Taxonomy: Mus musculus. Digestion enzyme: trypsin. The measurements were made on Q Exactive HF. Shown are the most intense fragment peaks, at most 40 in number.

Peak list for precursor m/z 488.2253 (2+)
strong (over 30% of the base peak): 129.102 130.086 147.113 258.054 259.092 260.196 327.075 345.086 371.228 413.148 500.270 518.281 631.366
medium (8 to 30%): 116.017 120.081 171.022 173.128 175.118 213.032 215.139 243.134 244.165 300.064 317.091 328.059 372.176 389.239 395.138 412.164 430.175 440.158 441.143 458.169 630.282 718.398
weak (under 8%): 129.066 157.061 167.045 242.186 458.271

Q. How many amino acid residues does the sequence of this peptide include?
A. Length: 8 residues.

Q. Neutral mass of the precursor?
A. Neutral mass: 974.436 Da; formula: (m/z − 1.00728) × 2.

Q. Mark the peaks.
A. 147.113: y1 +K, 260.196: y2 +L, 389.239: y3 +E, 518.281: y4 +E, 458.169: b4, 129.102: y1-H2O, 130.086: y1-NH3, 242.186: y2-H2O, 371.228: y3-H2O, 500.270: y4-H2O, 440.158: b4-H2O, 441.143: b4-NH3, 430.175: a4, 215.139: internal EL-CO, 243.134: internal EL, 259.092: internal EE, 372.176: internal EEL

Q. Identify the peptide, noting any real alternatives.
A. {"MPDNEELK": "95%"}

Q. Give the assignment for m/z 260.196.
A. The peak at m/z 260.196 comes from y2, that is, the last 2 residues (LK), charge 1+.

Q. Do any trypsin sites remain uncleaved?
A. Zero missed sites.